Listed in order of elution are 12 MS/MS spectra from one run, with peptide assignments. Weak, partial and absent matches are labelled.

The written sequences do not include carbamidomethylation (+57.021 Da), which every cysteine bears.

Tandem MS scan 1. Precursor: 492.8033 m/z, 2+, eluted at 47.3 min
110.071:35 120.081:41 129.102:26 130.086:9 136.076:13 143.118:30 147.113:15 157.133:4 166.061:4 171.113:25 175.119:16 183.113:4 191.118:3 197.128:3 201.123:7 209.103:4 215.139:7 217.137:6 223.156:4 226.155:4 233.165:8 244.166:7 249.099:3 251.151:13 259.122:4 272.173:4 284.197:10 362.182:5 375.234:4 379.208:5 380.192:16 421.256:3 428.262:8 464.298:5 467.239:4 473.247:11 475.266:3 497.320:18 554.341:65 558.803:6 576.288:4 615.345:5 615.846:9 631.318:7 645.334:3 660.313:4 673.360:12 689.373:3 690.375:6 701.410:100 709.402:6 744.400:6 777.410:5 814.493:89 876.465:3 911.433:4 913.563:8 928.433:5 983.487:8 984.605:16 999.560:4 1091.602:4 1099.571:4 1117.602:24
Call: AVLFGPKPR
Reliability: 0.99
Not ruled out: none close
Fragment assignments:
m/z 120.08: immonium F
m/z 143.12: a2
m/z 171.11: b2
m/z 175.12: y1
m/z 226.16: int PK
m/z 272.17: y2
m/z 284.20: b3
m/z 497.32: y4
m/z 554.34: y5
m/z 701.41: y6
m/z 814.49: y7
m/z 913.56: y8
m/z 984.61: p

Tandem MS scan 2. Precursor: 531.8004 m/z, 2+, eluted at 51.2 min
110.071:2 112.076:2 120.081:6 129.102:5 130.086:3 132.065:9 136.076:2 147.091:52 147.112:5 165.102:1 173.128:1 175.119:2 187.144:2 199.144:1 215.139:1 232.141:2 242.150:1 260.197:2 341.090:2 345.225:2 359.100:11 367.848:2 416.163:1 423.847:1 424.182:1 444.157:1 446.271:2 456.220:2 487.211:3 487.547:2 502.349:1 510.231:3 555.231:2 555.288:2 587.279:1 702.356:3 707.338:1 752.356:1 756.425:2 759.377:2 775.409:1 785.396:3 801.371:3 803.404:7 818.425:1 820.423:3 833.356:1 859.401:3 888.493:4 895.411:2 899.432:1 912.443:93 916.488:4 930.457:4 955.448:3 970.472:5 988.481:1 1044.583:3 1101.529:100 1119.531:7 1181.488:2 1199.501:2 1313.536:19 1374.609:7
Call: RPDVSFTLK
Reliability: 0.70
Not ruled out: none close
Fragment assignments:
m/z 120.08: immonium F
m/z 129.10: y1-H2O
m/z 130.09: y1-NH3
m/z 147.11: y1
m/z 260.20: y2
m/z 555.29: b5
m/z 702.36: b6
m/z 775.41: a7
m/z 785.40: b7-H2O
m/z 803.40: b7
m/z 888.49: a8
m/z 916.49: b8

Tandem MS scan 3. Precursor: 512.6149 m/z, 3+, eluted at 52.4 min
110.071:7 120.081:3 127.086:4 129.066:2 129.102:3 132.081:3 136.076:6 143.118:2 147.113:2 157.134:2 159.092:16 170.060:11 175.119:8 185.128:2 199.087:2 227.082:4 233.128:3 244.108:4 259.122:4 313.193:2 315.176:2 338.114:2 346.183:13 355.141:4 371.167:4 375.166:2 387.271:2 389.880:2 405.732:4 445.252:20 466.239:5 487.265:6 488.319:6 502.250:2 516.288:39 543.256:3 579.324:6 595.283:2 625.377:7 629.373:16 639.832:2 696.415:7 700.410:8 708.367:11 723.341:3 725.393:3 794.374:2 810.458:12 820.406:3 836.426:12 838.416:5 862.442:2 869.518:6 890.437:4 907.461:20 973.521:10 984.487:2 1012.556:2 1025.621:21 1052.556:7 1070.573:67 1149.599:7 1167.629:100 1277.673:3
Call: ITHNLEQALAVGNR
Reliability: 0.99
Not ruled out: none close
Fragment assignments:
m/z 110.07: immonium H
m/z 157.13: int AL-CO
m/z 175.12: y1
m/z 185.13: int AL
m/z 346.18: y3
m/z 445.25: y4
m/z 466.24: b4
m/z 516.29: y5
m/z 579.32: b5
m/z 629.37: y6
m/z 700.41: y7
m/z 708.37: b6
m/z 836.43: b7
m/z 890.44: b8-NH3
m/z 907.46: b8

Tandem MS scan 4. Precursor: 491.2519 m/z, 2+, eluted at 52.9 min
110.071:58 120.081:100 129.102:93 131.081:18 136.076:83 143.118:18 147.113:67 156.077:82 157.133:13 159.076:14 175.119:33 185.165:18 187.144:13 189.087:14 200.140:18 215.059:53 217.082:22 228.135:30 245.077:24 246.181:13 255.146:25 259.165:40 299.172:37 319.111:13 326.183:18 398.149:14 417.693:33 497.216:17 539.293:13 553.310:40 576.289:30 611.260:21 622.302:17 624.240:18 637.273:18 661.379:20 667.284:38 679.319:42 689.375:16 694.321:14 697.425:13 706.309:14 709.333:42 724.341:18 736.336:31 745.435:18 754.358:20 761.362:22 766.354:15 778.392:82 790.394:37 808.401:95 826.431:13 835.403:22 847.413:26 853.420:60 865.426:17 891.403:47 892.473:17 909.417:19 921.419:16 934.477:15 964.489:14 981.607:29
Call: EDAINIAVH
Reliability: 0.60
Not ruled out: none close
Fragment assignments:
m/z 110.07: immonium H
m/z 156.08: y1
m/z 217.08: a2
m/z 245.08: b2
m/z 255.15: y2
m/z 326.18: y3
m/z 553.31: y5
m/z 826.43: b8

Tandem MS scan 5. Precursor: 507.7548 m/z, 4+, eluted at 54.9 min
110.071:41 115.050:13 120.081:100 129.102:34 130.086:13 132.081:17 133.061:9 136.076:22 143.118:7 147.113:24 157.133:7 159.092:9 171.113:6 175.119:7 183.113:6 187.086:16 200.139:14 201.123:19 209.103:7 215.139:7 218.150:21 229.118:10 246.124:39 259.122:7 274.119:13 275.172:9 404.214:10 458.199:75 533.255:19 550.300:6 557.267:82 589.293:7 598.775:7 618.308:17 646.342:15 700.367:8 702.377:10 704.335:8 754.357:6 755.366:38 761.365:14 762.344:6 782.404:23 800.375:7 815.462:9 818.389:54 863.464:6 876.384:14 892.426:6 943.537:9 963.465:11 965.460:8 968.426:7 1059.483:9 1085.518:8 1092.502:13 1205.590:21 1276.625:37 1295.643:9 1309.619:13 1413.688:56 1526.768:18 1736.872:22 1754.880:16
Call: SWEVIHAIEAHHGDVEAK
Reliability: 0.99
Not ruled out: none close
Fragment assignments:
m/z 110.07: immonium H
m/z 129.10: y1-H2O
m/z 130.09: y1-NH3
m/z 147.11: y1
m/z 159.09: immonium W
m/z 200.14: y2-H2O
m/z 201.12: y2-NH3
m/z 218.15: y2
m/z 246.12: a2
m/z 274.12: b2
m/z 618.31: y6
m/z 755.37: y7
m/z 892.43: y8
m/z 963.47: y9
m/z 1092.50: y10
m/z 1205.59: y11
m/z 1276.63: y12
m/z 1413.69: y13
m/z 1526.77: y14
m/z 1736.87: y16-H2O
m/z 1754.88: y16

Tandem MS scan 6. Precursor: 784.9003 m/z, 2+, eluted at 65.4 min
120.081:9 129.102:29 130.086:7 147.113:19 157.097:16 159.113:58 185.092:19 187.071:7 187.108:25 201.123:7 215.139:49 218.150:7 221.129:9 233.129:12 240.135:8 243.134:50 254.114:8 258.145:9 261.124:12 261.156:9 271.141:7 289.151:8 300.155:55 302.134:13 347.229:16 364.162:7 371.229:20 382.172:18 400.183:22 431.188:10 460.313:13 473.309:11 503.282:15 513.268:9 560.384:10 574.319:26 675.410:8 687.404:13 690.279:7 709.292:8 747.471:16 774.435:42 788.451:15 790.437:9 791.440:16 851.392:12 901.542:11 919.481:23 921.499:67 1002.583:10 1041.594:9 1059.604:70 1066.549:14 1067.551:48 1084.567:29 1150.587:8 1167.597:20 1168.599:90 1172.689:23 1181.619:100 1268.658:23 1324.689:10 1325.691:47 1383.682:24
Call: SVNSPYFSIAGDIAK
Reliability: 0.99
Not ruled out: none close
Fragment assignments:
m/z 120.08: immonium F
m/z 129.10: y1-H2O
m/z 130.09: y1-NH3
m/z 147.11: y1
m/z 159.11: a2
m/z 187.11: b2
m/z 201.12: y2-NH3
m/z 218.15: y2
m/z 300.16: int DIA
m/z 503.28: y5
m/z 574.32: y6
m/z 687.40: y7
m/z 774.44: y8
m/z 921.50: y9
m/z 1066.55: y10-H2O
m/z 1084.57: y10
m/z 1181.62: y11
m/z 1268.66: y12

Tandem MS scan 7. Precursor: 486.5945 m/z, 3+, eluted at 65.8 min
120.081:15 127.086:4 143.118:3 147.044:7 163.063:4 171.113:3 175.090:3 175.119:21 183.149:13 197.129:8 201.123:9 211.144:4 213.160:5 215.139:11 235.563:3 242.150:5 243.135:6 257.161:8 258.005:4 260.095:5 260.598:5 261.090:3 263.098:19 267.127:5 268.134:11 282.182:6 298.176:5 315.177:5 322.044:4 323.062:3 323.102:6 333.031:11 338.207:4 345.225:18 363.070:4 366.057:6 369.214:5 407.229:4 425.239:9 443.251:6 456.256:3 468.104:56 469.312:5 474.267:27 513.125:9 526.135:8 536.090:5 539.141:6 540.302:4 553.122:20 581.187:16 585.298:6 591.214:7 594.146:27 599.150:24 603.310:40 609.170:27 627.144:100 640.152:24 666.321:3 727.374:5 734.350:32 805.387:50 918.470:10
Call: EIISPIAMEEGLR
Reliability: 0.99
Not ruled out: none close
Fragment assignments:
m/z 175.12: y1
m/z 215.14: a2
m/z 243.14: b2
m/z 282.18: int PIA
m/z 298.18: int ISP
m/z 338.21: b3-H2O
m/z 345.23: y3
m/z 369.21: int SPIA
m/z 425.24: b4-H2O
m/z 443.25: b4
m/z 456.26: y4-H2O
m/z 474.27: y4
m/z 540.30: b5
m/z 585.30: y5-H2O
m/z 603.31: y5
m/z 734.35: y6
m/z 805.39: y7
m/z 918.47: y8

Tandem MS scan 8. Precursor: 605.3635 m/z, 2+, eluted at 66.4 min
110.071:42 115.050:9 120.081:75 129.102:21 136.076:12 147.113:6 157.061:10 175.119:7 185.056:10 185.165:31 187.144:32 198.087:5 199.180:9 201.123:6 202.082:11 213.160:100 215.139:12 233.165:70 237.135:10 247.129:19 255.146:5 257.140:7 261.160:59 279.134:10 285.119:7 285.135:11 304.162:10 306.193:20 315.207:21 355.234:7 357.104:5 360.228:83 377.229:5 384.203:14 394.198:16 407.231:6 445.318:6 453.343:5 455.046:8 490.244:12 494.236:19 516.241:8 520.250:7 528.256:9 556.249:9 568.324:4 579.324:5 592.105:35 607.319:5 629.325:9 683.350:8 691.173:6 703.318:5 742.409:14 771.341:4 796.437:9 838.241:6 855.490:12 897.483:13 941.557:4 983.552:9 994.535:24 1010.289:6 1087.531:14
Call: LIQILLPDER
Reliability: 0.90
Not ruled out: none close
Fragment assignments:
m/z 175.12: y1
m/z 199.18: a2
m/z 304.16: y2
m/z 355.23: b3
m/z 516.24: y4
m/z 629.33: y5
m/z 742.41: y6
m/z 855.49: y7
m/z 983.55: y8

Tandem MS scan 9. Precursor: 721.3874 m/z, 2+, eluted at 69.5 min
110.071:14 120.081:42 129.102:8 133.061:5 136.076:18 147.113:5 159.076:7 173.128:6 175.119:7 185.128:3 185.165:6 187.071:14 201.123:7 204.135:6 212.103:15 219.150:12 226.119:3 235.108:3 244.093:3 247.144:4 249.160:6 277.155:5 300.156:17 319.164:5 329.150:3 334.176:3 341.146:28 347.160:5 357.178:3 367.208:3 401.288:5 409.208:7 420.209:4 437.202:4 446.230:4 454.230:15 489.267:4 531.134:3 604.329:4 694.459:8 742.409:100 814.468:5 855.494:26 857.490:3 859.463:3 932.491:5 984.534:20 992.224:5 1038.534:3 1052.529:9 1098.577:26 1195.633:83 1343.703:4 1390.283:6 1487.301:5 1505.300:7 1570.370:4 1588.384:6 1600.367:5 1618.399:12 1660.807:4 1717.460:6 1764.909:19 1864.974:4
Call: VFPNELPEDLLR
Reliability: 0.99
Not ruled out: none close
Fragment assignments:
m/z 120.08: immonium F
m/z 175.12: y1
m/z 212.10: int PN
m/z 219.15: a2
m/z 244.09: int NE
m/z 247.14: b2
m/z 341.15: int PNE
m/z 357.18: int NEL
m/z 401.29: y3
m/z 454.23: int PNEL
m/z 742.41: y6
m/z 855.49: y7
m/z 984.53: y8
m/z 1098.58: y9
m/z 1195.63: y10

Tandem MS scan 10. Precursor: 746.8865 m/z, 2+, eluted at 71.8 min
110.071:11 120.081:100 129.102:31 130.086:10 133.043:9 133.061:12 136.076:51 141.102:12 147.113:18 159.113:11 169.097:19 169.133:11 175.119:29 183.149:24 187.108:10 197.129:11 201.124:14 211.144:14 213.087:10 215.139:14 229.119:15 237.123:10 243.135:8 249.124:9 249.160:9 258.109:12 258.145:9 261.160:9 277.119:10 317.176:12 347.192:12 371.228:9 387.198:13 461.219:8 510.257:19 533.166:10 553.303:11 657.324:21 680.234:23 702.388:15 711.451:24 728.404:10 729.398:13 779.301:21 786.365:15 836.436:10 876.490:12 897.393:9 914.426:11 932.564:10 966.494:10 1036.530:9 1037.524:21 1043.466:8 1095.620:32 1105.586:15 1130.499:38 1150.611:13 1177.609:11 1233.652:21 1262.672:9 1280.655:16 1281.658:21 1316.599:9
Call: PAFGGNIMATILCK
Reliability: 0.75
Not ruled out: none close
Fragment assignments:
m/z 120.08: immonium F
m/z 129.10: y1-H2O
m/z 130.09: y1-NH3
m/z 133.04: immonium C(cam)
m/z 141.10: a2
m/z 147.11: y1
m/z 169.10: b2
m/z 836.44: y7
m/z 1177.61: y11

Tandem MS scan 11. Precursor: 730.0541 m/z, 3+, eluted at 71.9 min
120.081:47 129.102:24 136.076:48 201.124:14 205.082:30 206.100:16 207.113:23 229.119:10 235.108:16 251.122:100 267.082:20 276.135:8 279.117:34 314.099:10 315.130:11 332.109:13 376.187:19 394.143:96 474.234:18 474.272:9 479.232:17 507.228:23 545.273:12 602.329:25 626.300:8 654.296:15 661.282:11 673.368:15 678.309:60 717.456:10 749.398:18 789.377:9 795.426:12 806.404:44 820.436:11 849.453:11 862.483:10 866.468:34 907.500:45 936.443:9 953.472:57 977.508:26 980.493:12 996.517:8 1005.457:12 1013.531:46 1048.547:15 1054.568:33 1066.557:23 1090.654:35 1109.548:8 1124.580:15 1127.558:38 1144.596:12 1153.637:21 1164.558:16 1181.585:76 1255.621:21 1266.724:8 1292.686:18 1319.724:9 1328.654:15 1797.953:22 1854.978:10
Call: LGYGPDTFAIVFPQHDILGK
Reliability: 0.90
Not ruled out: none close
Fragment assignments:
m/z 120.08: immonium F
m/z 129.10: y1-H2O
m/z 136.08: immonium Y
m/z 907.50: y8
m/z 1054.57: y9
m/z 1153.64: y10
m/z 1266.72: y11
m/z 1797.95: y16
m/z 1854.98: y17

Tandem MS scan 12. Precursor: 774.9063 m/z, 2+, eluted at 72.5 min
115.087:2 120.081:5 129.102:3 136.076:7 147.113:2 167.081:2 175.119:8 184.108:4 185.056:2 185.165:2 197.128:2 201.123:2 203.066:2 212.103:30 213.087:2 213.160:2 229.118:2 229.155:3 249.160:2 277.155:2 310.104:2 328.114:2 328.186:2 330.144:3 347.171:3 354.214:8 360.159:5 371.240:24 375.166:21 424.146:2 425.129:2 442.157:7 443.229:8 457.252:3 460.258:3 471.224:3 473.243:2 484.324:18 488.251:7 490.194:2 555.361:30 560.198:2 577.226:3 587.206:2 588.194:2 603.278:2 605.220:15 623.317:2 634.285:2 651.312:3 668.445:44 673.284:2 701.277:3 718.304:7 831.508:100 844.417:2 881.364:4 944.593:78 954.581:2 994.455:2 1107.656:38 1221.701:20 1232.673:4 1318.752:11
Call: DDPNYLYLALPVR
Reliability: 0.99
Not ruled out: none close
Fragment assignments:
m/z 136.08: immonium Y
m/z 175.12: y1
m/z 184.11: int PN-CO
m/z 197.13: int PV
m/z 203.07: a2
m/z 212.10: int PN
m/z 213.09: int DP
m/z 249.16: int YL-CO
m/z 277.16: int YL
m/z 310.10: b3-H2O
m/z 328.11: b3
m/z 354.21: y3-NH3
m/z 371.24: y3
m/z 375.17: int PNY
m/z 424.15: b4-H2O
m/z 425.13: b4-NH3
m/z 442.16: b4
m/z 484.32: y4
m/z 488.25: int PNYL
m/z 490.19: int DPNY
m/z 555.36: y5
m/z 577.23: a5
m/z 587.21: b5-H2O
m/z 588.19: b5-NH3
m/z 605.22: b5
m/z 651.31: int PNYLY
m/z 668.45: y6
m/z 701.28: b6-NH3
m/z 718.30: b6
m/z 831.51: y7
m/z 881.36: b7
m/z 944.59: y8
m/z 994.46: b8
m/z 1107.66: y9
m/z 1221.70: y10
m/z 1318.75: y11

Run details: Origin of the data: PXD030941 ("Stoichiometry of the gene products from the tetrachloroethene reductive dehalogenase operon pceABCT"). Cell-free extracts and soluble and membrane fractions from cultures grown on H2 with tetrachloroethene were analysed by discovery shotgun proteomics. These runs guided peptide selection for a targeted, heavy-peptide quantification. Proteins were proteolysed with trypsin. Instrument used: Orbitrap Exploris 480.